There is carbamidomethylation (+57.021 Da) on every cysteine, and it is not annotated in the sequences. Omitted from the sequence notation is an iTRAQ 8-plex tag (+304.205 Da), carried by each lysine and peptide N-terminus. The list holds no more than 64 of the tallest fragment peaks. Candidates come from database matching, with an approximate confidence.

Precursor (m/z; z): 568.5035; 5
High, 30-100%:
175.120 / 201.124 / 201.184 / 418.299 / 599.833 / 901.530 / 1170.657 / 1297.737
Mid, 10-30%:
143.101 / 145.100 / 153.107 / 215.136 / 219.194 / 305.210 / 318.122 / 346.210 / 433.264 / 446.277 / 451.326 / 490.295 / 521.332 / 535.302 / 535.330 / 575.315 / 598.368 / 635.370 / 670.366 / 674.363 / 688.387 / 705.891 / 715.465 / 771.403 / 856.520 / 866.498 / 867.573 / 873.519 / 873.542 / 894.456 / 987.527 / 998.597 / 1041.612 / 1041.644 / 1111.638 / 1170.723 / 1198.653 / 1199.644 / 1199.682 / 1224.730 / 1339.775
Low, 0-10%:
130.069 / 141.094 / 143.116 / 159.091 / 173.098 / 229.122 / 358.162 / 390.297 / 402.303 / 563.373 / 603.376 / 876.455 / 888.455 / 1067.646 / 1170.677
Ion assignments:
y1 +R: 175.12
y4 +IFK: 867.57
y6 +ED: 1111.64
y7 +I: 1224.73
y8 +D: 1339.78
y9++ +A: 705.89
y10++ +M: 771.40
b2 +TE: 535.30
b3++ +R: 346.21
b5 +PL: 901.53
b6 +P: 998.60
b8 +AE: 1198.65
b8++: 599.83
b9 +V: 1297.74
y12-H2O++: 876.46
a5: 873.54
a8: 1170.68
internal DIE: 358.16
intact tag: 305.21
Assignment: TERPLPAEVMADIEDIFKR
Confidence in the match: very high
Formula: C112[13C]14H208N32[15N]2O37S | Monoisotopic mass: 2837.5571 Da | Backbone bonds with an ion: 12 of 18 | Order not shown by the fragments: T1-E2, P4-L5, A7-E8, E14-D15, I16-K18

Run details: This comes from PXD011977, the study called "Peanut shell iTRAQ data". Sample source (organism): Arachis hypogaea. Recorded for this sample: run type: fraction series; material: shell; extract: high-pH reversed-phase peptide fraction; itraq channels: mixed treatment conditions. For digestion, trypsin was used. Acquisition was done on TripleTOF 5600.